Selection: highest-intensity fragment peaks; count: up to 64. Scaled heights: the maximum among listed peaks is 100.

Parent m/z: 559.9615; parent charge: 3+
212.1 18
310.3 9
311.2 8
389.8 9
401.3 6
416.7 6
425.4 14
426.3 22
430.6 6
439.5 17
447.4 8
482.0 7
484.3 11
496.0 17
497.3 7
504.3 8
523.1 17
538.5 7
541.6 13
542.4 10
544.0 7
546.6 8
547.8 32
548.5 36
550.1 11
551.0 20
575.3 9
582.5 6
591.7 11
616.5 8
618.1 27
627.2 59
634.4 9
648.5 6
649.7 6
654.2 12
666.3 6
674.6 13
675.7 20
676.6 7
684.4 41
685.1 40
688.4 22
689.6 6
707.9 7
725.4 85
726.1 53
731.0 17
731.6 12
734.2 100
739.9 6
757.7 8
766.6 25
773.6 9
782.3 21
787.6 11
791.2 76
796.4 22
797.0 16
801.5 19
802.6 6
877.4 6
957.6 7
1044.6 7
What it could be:
1. PNVDAHSGVLLQHYK, probability 99%
Formula: C75H116N22O22
Monoisotopic mass: 1676.8635 Da
Precursor error: -0.5 ppm
Intensity explained: 53%
Cleavages seen: 14 of 14
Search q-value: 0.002
Stretches of unproven order: none
Ions assigned: b2 (212.1) | y2 (310.3) | b8++ (389.8) | y6++ (401.3) | b4 (426.3) | b9++ (439.5) | y3 (447.4) | b10++ (496.0) | b5 (497.3) | y9++ (523.1) | y4 (575.3) | y10-H2O++ (582.5) | y10++ (591.7) | b12++ (616.5) | y11-H2O++ (618.1) | y11++ (627.2) | b6 (634.4) | y12++ (684.4) | b13++ (685.1) | y5 (688.4) | y5 isotope (689.6) | y13++ (734.2) | b14++ (766.6) | y14++ (791.2) | y6 (801.5) | y6 isotope (802.6) | b9 (877.4) | y8 (957.6) | y9 (1044.6)

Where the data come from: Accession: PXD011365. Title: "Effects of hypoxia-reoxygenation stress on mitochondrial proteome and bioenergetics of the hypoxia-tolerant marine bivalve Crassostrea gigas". The material is from Magallana gigas. Conditions of this sample: material: gill mitochondria. The protease used was trypsin. Frag. method: CID. Fragments were measured at unit resolution, so match them within 0.5 m/z.